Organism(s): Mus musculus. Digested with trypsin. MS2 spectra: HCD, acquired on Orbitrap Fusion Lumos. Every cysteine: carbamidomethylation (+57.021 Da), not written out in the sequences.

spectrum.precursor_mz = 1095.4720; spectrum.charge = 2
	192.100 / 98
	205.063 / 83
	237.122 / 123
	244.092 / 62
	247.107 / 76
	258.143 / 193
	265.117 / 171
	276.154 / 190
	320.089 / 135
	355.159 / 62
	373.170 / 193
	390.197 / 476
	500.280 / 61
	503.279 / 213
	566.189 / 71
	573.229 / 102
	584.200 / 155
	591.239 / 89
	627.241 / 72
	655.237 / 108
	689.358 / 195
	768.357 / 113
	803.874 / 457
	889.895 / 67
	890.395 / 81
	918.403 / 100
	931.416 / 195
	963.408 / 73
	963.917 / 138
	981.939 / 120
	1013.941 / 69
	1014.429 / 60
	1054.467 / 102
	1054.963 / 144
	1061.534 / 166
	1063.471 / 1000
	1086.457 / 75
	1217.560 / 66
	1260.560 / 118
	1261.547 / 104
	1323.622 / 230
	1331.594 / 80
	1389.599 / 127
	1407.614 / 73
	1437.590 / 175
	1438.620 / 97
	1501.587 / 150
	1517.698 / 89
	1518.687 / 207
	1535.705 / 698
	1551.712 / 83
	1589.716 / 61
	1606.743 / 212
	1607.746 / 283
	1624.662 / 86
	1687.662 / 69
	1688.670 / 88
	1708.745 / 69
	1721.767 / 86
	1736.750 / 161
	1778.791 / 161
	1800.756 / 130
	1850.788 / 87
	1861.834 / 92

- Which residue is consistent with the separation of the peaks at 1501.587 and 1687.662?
  Taking the difference yields 186.075, in agreement with tryptophan (W), residue mass 186.079.

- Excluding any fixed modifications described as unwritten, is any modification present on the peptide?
  Yes, oxidation on M3 and deamidation on Q13.

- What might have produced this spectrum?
  YTM[+15.9949]GDAPDFDRSQ[+0.9840]WLNEK
Reliability: confident, 98%

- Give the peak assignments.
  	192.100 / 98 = ?
	205.063 / 83 = internal-M[+15.9949]G
	237.122 / 123 = a2
	244.092 / 62 = internal-NE
	247.107 / 76 = b2-H2O
	258.143 / 193 = y2-H2O
	265.117 / 171 = b2
	276.154 / 190 = y2
	320.089 / 135 = internal-M[+15.9949]GD
	355.159 / 62 = ?
	373.170 / 193 = y3-NH3
	390.197 / 476 = y3
	500.280 / 61 = ?
	503.279 / 213 = y4
	566.189 / 71 = b5-H2O
	573.229 / 102 = ?
	584.200 / 155 = b5
	591.239 / 89 = b6-CH4SO
	627.241 / 72 = a6
	655.237 / 108 = b6
	689.358 / 195 = y5
	768.357 / 113 = y12^2
	803.874 / 457 = y13^2
	889.895 / 67 = y15^2
	890.395 / 81 = y15^2 isotope
	918.403 / 100 = ?
	931.416 / 195 = y16-CH4SO^2
	963.408 / 73 = y16^2
	963.917 / 138 = y16^2 isotope
	981.939 / 120 = y17-CH4SO^2
	1013.941 / 69 = y17^2
	1014.429 / 60 = ?
	1054.467 / 102 = ?
	1054.963 / 144 = ?
	1061.534 / 166 = y8
	1063.471 / 1000 = p-CH4SO^2
	1086.457 / 75 = p-H2O^2
	1217.560 / 66 = ?
	1260.560 / 118 = ?
	1261.547 / 104 = ?
	1323.622 / 230 = y10
	1331.594 / 80 = ?
	1389.599 / 127 = ?
	1407.614 / 73 = ?
	1437.590 / 175 = b13-CH4SO
	1438.620 / 97 = ?
	1501.587 / 150 = b13
	1517.698 / 89 = y12-H2O
	1518.687 / 207 = y12-NH3
	1535.705 / 698 = y12
	1551.712 / 83 = ?
	1589.716 / 61 = y13-NH3
	1606.743 / 212 = y13
	1607.746 / 283 = y13 isotope
	1624.662 / 86 = ?
	1687.662 / 69 = b14
	1688.670 / 88 = b14 isotope
	1708.745 / 69 = ?
	1721.767 / 86 = y14
	1736.750 / 161 = b15-CH4SO
	1778.791 / 161 = y15
	1800.756 / 130 = b15
	1850.788 / 87 = b16-CH4SO
	1861.834 / 92 = y16-CH4SO

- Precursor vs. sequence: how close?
  That is an error of -3.5 ppm, since the calculated m/z is 1095.4759.